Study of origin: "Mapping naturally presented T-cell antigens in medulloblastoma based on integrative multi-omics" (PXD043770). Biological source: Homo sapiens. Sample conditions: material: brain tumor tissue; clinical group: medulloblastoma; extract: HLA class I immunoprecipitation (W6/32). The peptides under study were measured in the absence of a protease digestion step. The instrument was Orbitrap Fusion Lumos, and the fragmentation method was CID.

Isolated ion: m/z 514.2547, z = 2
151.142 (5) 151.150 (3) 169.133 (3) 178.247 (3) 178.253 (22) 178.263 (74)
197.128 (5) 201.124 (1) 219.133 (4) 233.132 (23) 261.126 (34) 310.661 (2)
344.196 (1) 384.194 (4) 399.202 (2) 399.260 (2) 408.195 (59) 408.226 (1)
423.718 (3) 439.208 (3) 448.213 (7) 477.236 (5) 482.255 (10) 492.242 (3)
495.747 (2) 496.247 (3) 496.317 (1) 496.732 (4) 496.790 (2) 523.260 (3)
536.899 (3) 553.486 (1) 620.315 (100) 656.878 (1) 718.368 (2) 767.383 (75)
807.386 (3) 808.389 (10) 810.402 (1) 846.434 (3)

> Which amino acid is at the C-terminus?
Y, tyrosine.

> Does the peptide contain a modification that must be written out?
Yes, it has oxidation on M1.

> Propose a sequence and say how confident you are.
M(ox)IFPGRAGY
Probability correct: 99%

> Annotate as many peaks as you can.
523.260,y5
620.315,y6
310.661,y6++
767.383,y7
384.194,y7++
261.126,b2
408.195,b3
718.368,b6
846.434,b8
423.718,b8++
197.128,b2-CH4SO
344.196,b3-CH4SO
233.132,a2
482.255,precursor-CH4SO++

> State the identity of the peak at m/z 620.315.
At m/z 620.315: y6, corresponding to the last 6 residues (PGRAGY), charge 1+.

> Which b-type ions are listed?
b2, b3, b6 and b8.

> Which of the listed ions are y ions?
y5, y6 and y7.